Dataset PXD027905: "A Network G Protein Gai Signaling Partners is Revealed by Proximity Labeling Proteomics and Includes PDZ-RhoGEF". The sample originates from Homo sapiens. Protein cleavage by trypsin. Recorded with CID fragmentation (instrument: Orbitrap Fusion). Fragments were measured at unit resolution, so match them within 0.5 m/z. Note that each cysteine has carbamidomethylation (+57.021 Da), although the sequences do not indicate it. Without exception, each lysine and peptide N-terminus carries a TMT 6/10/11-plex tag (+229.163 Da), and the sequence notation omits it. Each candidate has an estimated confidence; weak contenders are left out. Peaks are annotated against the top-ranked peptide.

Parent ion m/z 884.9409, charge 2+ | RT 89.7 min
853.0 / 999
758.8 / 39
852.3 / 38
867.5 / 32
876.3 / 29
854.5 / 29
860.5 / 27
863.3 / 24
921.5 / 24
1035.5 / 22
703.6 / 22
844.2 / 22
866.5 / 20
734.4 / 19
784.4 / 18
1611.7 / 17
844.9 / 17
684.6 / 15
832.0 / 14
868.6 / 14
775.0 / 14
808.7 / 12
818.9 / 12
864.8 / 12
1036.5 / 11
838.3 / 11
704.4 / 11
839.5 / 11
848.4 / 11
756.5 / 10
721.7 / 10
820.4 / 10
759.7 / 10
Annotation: 921.5: y8 | 1035.5: y9 | 1036.5: y9 M+1
Candidate: M[+15.9949]EVENPNYALTSR, tentative
Observed mass: 1767.867 Da